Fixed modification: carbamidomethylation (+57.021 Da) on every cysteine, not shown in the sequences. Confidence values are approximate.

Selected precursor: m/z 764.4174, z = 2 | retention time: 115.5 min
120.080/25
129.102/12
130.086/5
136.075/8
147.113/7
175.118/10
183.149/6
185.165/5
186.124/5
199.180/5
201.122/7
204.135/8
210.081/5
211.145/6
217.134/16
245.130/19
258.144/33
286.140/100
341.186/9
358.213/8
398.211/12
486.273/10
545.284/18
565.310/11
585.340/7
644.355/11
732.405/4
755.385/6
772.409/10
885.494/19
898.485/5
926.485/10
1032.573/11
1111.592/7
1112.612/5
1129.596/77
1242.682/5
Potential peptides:
1. DGIIPFLQVFGHGK - 0.99
PTMs: none; Calculated mass: 1526.8245 Da; Precursor mass error: -2.8 ppm; Cleavages seen: 10 of 13; Protein match: Solute carrier family 12 member 7 (Slc12a7, Q5RK27); Organism: Rattus norvegicus; Neutral mass: 1526.820 Da
Interpreted peaks: [(286.14, "b3"), (1129.60, "y10"), (258.14, "a3"), (120.08, "immonium F"), (885.49, "y8"), (245.13, "internal PF"), (545.28, "y5"), (217.13, "internal PF-CO"), (398.21, "y4"), (129.10, "y1-H2O"), (644.36, "y6"), (1032.57, "y9"), (565.31, "y10 2+"), (486.27, "internal PFLQ"), (772.41, "y7"), (204.14, "y2"), (358.21, "internal IPF"), (585.34, "internal PFLQV"), (147.11, "y1"), (755.39, "y7-NH3"), (183.15, "internal IP-CO"), (211.15, "internal IP"), (1242.68, "y11"), (1112.61, "b10-H2O"), (130.09, "y1-NH3"), (186.12, "y2-H2O"), (732.41, "internal PFLQVF")]

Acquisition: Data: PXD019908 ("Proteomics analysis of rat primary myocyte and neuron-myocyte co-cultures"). Sample: Rattus norvegicus. The study asks how sympathetic neurons affect cardiomyocyte network dynamics and conduction, using neonatal rat cardiomyocyte monocultures and sympathetic stellate neuron–cardiomyocyte co-cultures. Label-free proteomics compared co-cultures with myocyte monocultures. Only the co-culture runs are in this set. Proteins were subjected to digestion with trypsin. Run on Q Exactive.